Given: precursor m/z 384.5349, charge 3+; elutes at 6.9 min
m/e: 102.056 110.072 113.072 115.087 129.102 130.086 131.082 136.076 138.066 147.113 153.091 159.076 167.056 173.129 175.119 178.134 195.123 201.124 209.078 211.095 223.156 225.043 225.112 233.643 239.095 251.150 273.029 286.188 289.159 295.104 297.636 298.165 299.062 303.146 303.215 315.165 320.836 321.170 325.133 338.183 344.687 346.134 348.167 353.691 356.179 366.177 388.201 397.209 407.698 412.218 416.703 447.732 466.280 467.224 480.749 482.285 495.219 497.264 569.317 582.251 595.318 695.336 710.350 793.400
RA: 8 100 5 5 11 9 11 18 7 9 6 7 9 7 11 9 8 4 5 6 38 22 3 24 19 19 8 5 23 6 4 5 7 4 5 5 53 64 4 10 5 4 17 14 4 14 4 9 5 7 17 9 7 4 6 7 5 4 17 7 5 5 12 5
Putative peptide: GTVTSHSGHIR
Conf.: 0.99
Modified residues: none | Theoretical neutral mass: 1150.5843 Da | Error: -1.3 ppm | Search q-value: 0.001 | Measured neutral mass: 1150.583 Da | Order taken from the database: G1-T2, G8-I10
Identified fragments:
ion	m/z
y1	175.119
y4	482.285
y5	569.317
y6²⁺	353.691
y7	793.400
y7²⁺	397.209
y8²⁺	447.732
y9²⁺	497.264
b2	159.076
y6-H2O²⁺	344.687
y7-H2O²⁺	388.201
a2	131.082
immonium H	110.072

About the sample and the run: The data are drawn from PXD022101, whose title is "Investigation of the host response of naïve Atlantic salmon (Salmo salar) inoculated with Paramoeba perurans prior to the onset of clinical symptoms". The sample was sourced from Salmo salar. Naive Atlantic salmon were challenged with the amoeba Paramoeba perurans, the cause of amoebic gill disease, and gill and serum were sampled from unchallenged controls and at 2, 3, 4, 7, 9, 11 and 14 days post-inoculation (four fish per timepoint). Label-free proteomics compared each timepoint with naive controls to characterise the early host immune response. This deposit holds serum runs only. Sample details: material: blood serum. Proteolysis: trypsin. MS2 spectra: HCD, acquired on Q Exactive.